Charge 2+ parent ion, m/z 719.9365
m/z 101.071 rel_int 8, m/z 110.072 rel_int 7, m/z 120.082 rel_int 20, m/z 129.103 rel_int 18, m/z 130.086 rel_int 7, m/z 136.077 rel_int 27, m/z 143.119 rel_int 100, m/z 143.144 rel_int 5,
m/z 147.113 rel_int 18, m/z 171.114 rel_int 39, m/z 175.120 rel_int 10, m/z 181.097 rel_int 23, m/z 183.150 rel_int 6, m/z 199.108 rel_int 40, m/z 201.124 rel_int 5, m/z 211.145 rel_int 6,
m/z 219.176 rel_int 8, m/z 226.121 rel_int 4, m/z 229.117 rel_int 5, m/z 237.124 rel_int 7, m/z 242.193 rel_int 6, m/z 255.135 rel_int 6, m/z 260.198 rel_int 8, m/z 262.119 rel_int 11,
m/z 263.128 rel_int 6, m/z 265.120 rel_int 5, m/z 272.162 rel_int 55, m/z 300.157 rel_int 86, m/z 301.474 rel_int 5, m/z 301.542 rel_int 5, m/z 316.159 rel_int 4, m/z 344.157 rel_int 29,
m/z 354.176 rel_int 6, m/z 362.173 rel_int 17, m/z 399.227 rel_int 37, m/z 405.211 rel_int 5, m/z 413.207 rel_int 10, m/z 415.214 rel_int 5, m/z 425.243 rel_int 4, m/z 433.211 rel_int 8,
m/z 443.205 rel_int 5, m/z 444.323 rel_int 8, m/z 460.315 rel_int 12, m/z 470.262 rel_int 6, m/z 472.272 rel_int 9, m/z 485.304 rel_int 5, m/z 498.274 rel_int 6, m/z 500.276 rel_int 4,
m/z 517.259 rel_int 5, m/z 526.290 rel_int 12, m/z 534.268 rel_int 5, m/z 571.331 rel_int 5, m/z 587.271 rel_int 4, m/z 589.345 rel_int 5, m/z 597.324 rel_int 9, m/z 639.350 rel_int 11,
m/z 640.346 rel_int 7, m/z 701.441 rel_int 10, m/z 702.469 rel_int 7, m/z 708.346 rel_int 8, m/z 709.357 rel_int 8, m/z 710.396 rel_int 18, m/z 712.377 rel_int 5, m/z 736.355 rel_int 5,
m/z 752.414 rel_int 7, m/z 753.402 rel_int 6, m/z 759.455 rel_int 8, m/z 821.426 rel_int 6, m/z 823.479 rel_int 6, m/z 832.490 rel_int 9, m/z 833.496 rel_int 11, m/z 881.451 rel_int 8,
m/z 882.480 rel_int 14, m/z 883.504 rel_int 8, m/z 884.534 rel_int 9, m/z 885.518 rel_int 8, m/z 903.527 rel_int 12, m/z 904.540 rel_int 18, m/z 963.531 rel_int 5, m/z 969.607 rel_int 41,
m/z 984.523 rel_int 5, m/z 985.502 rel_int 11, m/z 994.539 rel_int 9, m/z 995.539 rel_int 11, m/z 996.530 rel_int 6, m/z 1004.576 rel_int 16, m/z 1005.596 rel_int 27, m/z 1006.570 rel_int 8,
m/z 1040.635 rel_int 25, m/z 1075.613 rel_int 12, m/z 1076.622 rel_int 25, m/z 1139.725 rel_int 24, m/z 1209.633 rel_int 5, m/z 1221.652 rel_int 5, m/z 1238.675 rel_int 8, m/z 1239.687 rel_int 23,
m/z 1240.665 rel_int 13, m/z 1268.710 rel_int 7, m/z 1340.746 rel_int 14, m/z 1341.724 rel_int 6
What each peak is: 147.113 y1, 260.198 y2, 444.323 y4, 759.455 y7, 969.607 y9, 485.304 y9(2+), 1040.635 y10, 1139.725 y11, 171.114 b1, 300.157 b2, 399.227 b3, 470.262 b4, 995.539 b9, 129.103 y1-18, 130.086 y1-17, 143.119 a1, 272.162 a2, 413.207 internal-PISD, 526.290 internal-PISDI
Suggested sequence: [+57.0215]-LEVAPISDIIAIK (85%)
Calculated monoisotopic mass: 1437.8443 Da
Precursor error: +9.8 ppm
Share of listed intensity explained: 40%
Bonds covered: 8 of 12
From protein: Electron transfer flavoprotein subunit alpha, mitochondrial (ETFA, P13804)
Measured neutral mass: 1437.858 Da

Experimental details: Source species: Homo sapiens. Digestion: trypsin. How were the spectra acquired? On Q Exactive HF, using HCD.